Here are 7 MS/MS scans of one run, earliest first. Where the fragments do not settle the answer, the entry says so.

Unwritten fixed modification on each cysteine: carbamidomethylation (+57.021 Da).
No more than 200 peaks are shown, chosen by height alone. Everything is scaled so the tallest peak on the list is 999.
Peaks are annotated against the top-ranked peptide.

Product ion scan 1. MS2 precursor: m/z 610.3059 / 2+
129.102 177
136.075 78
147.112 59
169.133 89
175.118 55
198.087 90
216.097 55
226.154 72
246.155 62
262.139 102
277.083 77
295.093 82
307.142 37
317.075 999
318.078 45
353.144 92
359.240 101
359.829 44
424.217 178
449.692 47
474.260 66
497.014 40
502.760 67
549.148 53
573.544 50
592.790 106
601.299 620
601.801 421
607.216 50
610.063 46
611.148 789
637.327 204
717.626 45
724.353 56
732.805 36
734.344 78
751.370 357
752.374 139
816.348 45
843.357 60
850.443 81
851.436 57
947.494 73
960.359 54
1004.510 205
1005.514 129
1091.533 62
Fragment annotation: 175.12 -> y(1) | 246.16 -> y(2) | 359.24 -> y(3) | 474.26 -> y(4) | 637.33 -> y(5) | 751.37 -> y(6) | 850.44 -> y(7) | 947.49 -> y(8) | 1004.51 -> y(9) | 502.76 -> y(9)^2 | 1091.53 -> y(10) | 216.10 -> b(2) | 734.34 -> y(6)-NH3 | 198.09 -> b(2)-H2O | 353.14 -> b(4)-NH3 | 843.36 -> b(8)-H2O | 601.30 -> precursor-H2O^2 | 136.08 -> imm Y | 601.80 -> precursor-H2O^2 M+1 | 752.37 -> y(6) M+1 | 1005.51 -> y(9) M+1
Shortlist: {"QSGPVNYDLAR": "confident, 99%"}
Cleavages seen: 10 of 10
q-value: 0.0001
Neutral mass: 1218.597 Da

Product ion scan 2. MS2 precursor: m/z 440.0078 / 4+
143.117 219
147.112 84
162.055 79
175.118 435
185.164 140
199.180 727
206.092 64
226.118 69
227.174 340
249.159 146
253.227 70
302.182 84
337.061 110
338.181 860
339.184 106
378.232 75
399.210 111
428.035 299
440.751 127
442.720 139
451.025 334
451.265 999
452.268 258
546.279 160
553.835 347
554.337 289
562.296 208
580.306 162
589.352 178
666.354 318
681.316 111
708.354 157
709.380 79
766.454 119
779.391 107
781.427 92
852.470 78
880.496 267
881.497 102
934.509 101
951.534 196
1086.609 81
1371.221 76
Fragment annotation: 175.12 -> y(1) | 338.18 -> y(2) | 451.27 -> y(3) | 580.31 -> y(4) | 227.17 -> b(2) | 553.84 -> b(10)^2 | 589.35 -> b(11)^2 | 562.30 -> y(4)-H2O | 199.18 -> a(2) | 339.18 -> y(2) M+1 | 452.27 -> y(3) M+1 | 554.34 -> b(10)^2 M+1
Shortlist: {"LIVKRPLDGNAELYR": "fairly confident, 90%"}
Cleavages seen: 6 of 14
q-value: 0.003
From protein: Esterase LipO (MSMEI_0296, I7FW09)
Neutral mass: 1756.002 Da

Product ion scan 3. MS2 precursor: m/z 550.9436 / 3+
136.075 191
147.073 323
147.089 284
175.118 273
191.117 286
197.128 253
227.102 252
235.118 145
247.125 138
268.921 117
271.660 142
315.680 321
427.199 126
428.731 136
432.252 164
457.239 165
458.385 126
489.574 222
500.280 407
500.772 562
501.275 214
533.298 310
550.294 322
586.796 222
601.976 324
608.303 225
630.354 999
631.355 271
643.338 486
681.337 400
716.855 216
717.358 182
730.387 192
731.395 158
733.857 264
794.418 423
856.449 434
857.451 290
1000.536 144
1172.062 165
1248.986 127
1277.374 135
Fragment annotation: 175.12 -> y(1) | 1000.54 -> y(8) | 500.77 -> y(8)^2 | 586.80 -> y(10)^2 | 643.34 -> y(11)^2 | 716.86 -> y(12)^2 | 191.12 -> a(2) | 501.28 -> y(8)^2 M+1 | 717.36 -> y(12)^2 M+1
Shortlist: {"AFM[Oxidation]LGDPTKIEQER": "fairly confident, 90%"}
Cleavages seen: 5 of 13
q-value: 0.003
Neutral mass: 1649.809 Da

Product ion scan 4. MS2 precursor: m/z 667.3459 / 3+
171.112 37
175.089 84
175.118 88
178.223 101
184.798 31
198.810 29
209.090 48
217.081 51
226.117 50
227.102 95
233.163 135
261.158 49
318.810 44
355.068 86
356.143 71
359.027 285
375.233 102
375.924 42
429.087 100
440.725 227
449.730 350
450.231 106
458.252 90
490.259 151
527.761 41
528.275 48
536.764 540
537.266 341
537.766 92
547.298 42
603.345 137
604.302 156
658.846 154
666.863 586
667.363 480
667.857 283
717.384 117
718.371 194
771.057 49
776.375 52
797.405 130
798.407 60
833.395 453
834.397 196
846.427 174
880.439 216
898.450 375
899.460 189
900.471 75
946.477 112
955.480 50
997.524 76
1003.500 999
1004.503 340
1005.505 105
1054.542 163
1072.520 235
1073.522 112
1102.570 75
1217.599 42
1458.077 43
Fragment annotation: 175.12 -> y(1) | 375.23 -> y(3) | 490.26 -> y(4) | 603.35 -> y(5) | 718.37 -> y(6) | 833.40 -> y(7) | 946.48 -> y(8) | 1003.50 -> y(9) | 1102.57 -> y(10) | 458.25 -> b(4) | 797.41 -> b(8) | 898.45 -> b(9) | 449.73 -> b(9)^2 | 997.52 -> b(10) | 1054.54 -> b(11) | 880.44 -> b(9)-H2O | 440.73 -> b(9)-H2O^2 | 175.09 -> a(2) | 171.11 -> int GI | 226.12 -> int PGA | 450.23 -> b(9)^2 M+1 | 798.41 -> b(8) M+1 | 834.40 -> y(7) M+1 | 899.46 -> b(9) M+1 | 900.47 -> b(9) M+2 | 1004.50 -> y(9) M+1 | 1005.51 -> y(9) M+2
Shortlist: {"AMVRPGANTVGIDDLDVTR": "confident, 99%"}
Cleavages seen: 11 of 18
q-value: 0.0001
Neutral mass: 1999.016 Da
Another precursor seems to contribute: FIPEEISVQDR (2+, m/z 666.84): 261.16 -> b(2) | 604.30 -> y(5) | 717.38 -> y(6) | 846.43 -> y(7) | 1072.52 -> y(9)

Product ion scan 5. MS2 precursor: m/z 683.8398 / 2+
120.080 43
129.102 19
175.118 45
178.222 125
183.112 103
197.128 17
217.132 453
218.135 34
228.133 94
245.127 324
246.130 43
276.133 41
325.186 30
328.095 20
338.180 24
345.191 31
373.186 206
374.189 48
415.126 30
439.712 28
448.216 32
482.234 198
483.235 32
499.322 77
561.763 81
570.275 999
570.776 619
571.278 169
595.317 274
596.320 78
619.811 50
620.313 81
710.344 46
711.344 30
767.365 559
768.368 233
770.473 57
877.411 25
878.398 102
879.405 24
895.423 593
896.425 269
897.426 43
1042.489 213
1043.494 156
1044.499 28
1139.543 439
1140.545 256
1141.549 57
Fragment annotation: 175.12 -> y(1) | 338.18 -> y(2) | 482.23 -> y(4) | 595.32 -> y(5) | 710.34 -> y(6) | 767.37 -> y(7) | 895.42 -> y(8) | 448.22 -> y(8)^2 | 1042.49 -> y(9) | 1139.54 -> y(10) | 570.28 -> y(10)^2 | 619.81 -> y(11)^2 | 228.13 -> b(3) | 325.19 -> b(4) | 877.41 -> y(8)-H2O | 878.40 -> y(8)-NH3 | 561.76 -> y(10)-NH3^2 | 197.13 -> int VP | 217.13 -> int PF-CO | 245.13 -> int PF | 276.13 -> int FQ | 373.19 -> int PFQ | 120.08 -> imm F | 218.14 -> int PF-CO M+1 | 246.13 -> int PF M+1 | 374.19 -> int PFQ M+1 | 483.24 -> y(4) M+1 | 570.78 -> y(10)^2 M+1 | 571.28 -> y(10)^2 M+2 | 596.32 -> y(5) M+1 | 711.34 -> y(6) M+1 | 768.37 -> y(7) M+1 | 879.41 -> y(8)-NH3 M+1 | 896.43 -> y(8) M+1 | 897.43 -> y(8) M+2 | 1043.49 -> y(9) M+1 | 1044.50 -> y(9) M+2 | 1140.55 -> y(10) M+1 | 1141.55 -> y(10) M+2
Shortlist: {"GAVPFQGDIGSYR": "confident, 99%"}
Cleavages seen: 10 of 12
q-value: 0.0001
From protein: Peptidase metallopeptidase domain-containing protein (MSMEG_1936, A0QTR4)
Neutral mass: 1365.665 Da

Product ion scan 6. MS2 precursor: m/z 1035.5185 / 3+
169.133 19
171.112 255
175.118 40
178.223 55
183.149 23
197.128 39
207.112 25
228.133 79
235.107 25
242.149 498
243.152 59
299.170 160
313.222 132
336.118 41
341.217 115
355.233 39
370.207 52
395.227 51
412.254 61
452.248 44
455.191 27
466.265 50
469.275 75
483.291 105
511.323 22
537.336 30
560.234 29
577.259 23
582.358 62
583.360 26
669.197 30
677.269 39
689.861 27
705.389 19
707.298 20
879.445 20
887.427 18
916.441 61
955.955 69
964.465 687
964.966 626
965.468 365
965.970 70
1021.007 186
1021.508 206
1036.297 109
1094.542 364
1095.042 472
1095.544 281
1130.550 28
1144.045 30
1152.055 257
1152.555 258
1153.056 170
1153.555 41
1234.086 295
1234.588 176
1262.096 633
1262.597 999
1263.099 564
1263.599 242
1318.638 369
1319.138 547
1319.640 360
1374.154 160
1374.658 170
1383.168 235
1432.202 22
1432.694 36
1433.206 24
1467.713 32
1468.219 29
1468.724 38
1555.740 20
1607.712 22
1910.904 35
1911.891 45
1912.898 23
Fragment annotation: 175.12 -> y(1) | 705.39 -> y(6) | 879.45 -> y(8) | 887.43 -> y(15)^2 | 964.47 -> y(17)^2 | 1021.01 -> y(18)^2 | 1094.54 -> y(19)^2 | 1152.06 -> y(20)^2 | 1262.10 -> y(22)^2 | 1318.64 -> y(23)^2 | 1432.20 -> y(25)^2 | 1467.71 -> y(26)^2 | 171.11 -> b(2) | 242.15 -> b(3) | 341.22 -> b(4) | 469.28 -> b(5) | 582.36 -> b(6) | 1910.90 -> y(17)-NH3 | 955.96 -> y(17)-NH3^2 | 1374.15 -> y(24)-NH3^2 | 452.25 -> b(5)-NH3 | 313.22 -> a(4) | 228.13 -> int VQ | 299.17 -> int AVQ | 336.12 -> int GYD | 412.25 -> int AVQL | 243.15 -> b(3) M+1 | 583.36 -> b(6) M+1 | 964.97 -> y(17)^2 M+1 | 965.47 -> y(17)^2 M+2 | 965.97 -> y(17)^2 M+3 | 1021.51 -> y(18)^2 M+1 | 1095.04 -> y(19)^2 M+1 | 1095.54 -> y(19)^2 M+2 | 1152.56 -> y(20)^2 M+1 | 1153.06 -> y(20)^2 M+2 | 1153.56 -> y(20)^2 M+3 | 1262.60 -> y(22)^2 M+1 | 1263.10 -> y(22)^2 M+2 | 1263.60 -> y(22)^2 M+3 | 1319.14 -> y(23)^2 M+1 | 1319.64 -> y(23)^2 M+2 | 1374.66 -> y(24)-NH3^2 M+1 | 1432.69 -> y(25)^2 M+1 | 1433.21 -> y(25)^2 M+2 | 1468.22 -> y(26)^2 M+1 | 1468.72 -> y(26)^2 M+2
Shortlist: {"AVAVQLGYDFLPGTTVNRYCSSSLQTTR": "fairly confident, 90%"}
Cleavages seen: 13 of 27
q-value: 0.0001
From protein: Beta-ketoadipyl CoA thiolase (MSMEG_5273, A0R2Y1)
Neutral mass: 3103.534 Da

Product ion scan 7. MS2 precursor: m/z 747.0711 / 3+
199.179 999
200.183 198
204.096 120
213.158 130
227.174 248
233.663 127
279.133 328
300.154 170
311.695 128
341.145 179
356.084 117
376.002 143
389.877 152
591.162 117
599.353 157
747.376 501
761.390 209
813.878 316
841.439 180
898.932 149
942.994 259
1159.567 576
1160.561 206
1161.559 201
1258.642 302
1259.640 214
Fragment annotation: 841.44 -> y(7) | 1159.57 -> y(10) | 1258.64 -> y(11) | 227.17 -> b(2) | 199.18 -> a(2) | 300.15 -> int IEG | 200.18 -> a(2) M+1 | 1160.56 -> y(10) M+1 | 1161.56 -> y(10) M+2 | 1259.64 -> y(11) M+1
Shortlist: {"LIEGLLDAGVVGFNLEDTVHK": "tentative, 60%"}
Neutral mass: 2238.191 Da

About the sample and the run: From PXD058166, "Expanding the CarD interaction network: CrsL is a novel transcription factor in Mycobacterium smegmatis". organism=Mycolicibacterium smegmatis. enzyme=trypsin. Precursors were fragmented using HCD; instrument: Orbitrap Fusion Lumos.